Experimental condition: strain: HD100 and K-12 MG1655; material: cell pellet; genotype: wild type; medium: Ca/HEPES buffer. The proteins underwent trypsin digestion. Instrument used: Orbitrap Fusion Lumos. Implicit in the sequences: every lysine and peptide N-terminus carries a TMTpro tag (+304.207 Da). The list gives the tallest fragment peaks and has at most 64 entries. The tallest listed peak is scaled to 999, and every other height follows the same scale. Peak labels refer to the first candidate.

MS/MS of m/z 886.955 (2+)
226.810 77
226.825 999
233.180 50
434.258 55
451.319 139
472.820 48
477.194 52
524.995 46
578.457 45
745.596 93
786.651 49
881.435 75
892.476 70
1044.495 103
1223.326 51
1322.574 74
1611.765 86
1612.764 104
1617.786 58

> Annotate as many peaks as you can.
y1 +K = 451.319 | y4 +YYD = 892.476 | b1 +E = 434.258 | b5 = 881.435 | b6 +Y = 1044.495 | b8 +YD = 1322.574

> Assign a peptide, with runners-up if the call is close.
EMTSQYYDK
Confidence: very strong, 98%

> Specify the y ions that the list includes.
y1 and y4.

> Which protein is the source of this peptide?
Lipoprotein (Bd0050, Q6MRM5), residues 57 to 65.

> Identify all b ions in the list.
b1, b5, b6 and b8.

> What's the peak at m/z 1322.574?
m/z 1322.574 is labelled b8, which refers to the first 8 residues (EMTSQYYD), charge 1+.